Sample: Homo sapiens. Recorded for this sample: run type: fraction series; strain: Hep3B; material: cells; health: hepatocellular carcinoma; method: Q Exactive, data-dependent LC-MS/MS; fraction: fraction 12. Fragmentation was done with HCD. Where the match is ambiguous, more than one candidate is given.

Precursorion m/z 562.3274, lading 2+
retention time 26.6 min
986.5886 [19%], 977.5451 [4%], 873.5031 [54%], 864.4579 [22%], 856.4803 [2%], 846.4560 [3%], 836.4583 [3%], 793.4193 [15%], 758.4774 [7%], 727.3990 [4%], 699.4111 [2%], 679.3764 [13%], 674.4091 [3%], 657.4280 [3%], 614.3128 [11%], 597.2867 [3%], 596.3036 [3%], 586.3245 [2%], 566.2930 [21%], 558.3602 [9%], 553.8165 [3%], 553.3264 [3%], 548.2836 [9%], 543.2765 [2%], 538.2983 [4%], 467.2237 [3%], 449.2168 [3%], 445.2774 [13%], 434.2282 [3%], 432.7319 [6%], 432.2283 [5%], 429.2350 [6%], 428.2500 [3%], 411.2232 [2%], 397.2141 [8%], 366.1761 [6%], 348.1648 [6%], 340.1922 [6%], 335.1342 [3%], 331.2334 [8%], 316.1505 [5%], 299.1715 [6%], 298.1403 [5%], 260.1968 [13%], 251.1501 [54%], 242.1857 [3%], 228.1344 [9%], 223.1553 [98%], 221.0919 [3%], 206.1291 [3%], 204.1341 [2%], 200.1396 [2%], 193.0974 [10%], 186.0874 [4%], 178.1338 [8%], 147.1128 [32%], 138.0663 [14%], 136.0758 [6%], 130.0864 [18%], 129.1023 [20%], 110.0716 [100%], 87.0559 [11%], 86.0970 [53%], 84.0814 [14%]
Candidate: HIDTVINALK
Certainty: confident
Mods: none
Formula: C50H86N14O15
Monoisotopic mass: 1122.6397 Da
Precursor error: +0.5 ppm
Intensity explained: 89%
Source protein: AP-2 complex subunit alpha-1 (AP2A1, O95782)
Location: 369-378
Protein's organism: Homo sapiens
Stretches of unproven order: none
Annotation:
986.5886 [19%] [y9], 977.5451 [4%] [b9], 873.5031 [54%] [y8], 864.4579 [22%] [b8], 856.4803 [2%] [y8-17], 846.4560 [3%] [?], 836.4583 [3%] [a8], 793.4193 [15%] [b7], 758.4774 [7%] [y7], 727.3990 [4%] [?], 699.4111 [2%] [?], 679.3764 [13%] [b6], 674.4091 [3%] [?], 657.4280 [3%] [y6], 614.3128 [11%] [?], 597.2867 [3%] [?], 596.3036 [3%] [?], 586.3245 [2%] [?], 566.2930 [21%] [b5], 558.3602 [9%] [y5], 553.8165 [3%] [precursor-17^2+], 553.3264 [3%] [precursor-18^2+], 548.2836 [9%] [b5-18], 543.2765 [2%] [?], 538.2983 [4%] [a5], 467.2237 [3%] [b4], 449.2168 [3%] [b4-18], 445.2774 [13%] [y4], 434.2282 [3%] [?], 432.7319 [6%] [b8^2+], 432.2283 [5%] [?], 429.2350 [6%] [internal IDTV], 428.2500 [3%] [y4-17], 411.2232 [2%] [?], 397.2141 [8%] [b7^2+], 366.1761 [6%] [b3], 348.1648 [6%] [b3-18], 340.1922 [6%] [b6^2+], 335.1342 [3%] [?], 331.2334 [8%] [y3], 316.1505 [5%] [internal DTV], 299.1715 [6%] [internal INA], 298.1403 [5%] [internal DTV-18], 260.1968 [13%] [y2], 251.1501 [54%] [b2], 242.1857 [3%] [y2-18], 228.1344 [9%] [internal IN], 223.1553 [98%] [a2], 221.0919 [3%] [?], 206.1291 [3%] [?], 204.1341 [2%] [?], 200.1396 [2%] [internal IN-28], 193.0974 [10%] [?], 186.0874 [4%] [internal NA], 178.1338 [8%] [?], 147.1128 [32%] [y1], 138.0663 [14%] [?], 136.0758 [6%] [?], 130.0864 [18%] [y1-17], 129.1023 [20%] [y1-18], 110.0716 [100%] [Imm-H], 87.0559 [11%] [Imm-N], 86.0970 [53%] [Imm-L/I], 84.0814 [14%] [Imm-K-17]